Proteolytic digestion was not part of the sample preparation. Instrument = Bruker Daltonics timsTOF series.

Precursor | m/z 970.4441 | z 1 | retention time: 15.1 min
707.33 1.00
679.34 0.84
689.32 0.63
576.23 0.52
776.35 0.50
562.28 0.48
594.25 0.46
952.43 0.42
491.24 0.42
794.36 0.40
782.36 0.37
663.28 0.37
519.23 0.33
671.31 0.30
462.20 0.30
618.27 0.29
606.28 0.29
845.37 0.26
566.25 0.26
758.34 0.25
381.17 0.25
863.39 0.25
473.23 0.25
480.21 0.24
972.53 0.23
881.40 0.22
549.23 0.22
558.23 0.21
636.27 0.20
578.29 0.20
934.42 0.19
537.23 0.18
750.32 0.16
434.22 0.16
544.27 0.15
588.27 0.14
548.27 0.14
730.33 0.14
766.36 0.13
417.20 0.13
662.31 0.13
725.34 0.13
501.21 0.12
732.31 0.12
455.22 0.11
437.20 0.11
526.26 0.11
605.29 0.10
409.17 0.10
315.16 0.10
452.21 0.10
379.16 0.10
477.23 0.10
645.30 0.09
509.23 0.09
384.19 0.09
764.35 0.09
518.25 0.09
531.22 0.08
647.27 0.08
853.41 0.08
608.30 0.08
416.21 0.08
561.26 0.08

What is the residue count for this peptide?
Residue count: 11.

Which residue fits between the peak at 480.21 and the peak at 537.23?
The residue matching the gap of 57.02 is glycine (G), residue mass 57.02.

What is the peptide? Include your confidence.
TSGYAGGLSSA
ID confidence: 0.99
Alternatives: none in contention

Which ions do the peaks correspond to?
mz,ion
315.16,int. GGLS
379.16,int. SGYA
381.17,a(4)
409.17,b(4)
416.21,y(5)-18
434.22,y(5)
452.21,a(5)
462.20,b(5)-18
473.23,y(6)-18
480.21,b(5)
491.24,y(6)
509.23,a(6)
537.23,b(6)
544.27,y(7)-18
562.28,y(7)
566.25,a(7)
576.23,b(7)-18
594.25,b(7)
679.34,a(8)
689.32,b(8)-18
707.33,b(8)
725.34,y(8)
764.35,y(9)-18
766.36,a(9)
776.35,b(9)-18
782.36,y(9)
794.36,b(9)
853.41,a(10)
863.39,b(10)-18
881.40,b(10)
952.43,precursor-18

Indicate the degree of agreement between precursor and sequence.
Referenced to the computed m/z of 970.4476, the error is -3.6 ppm.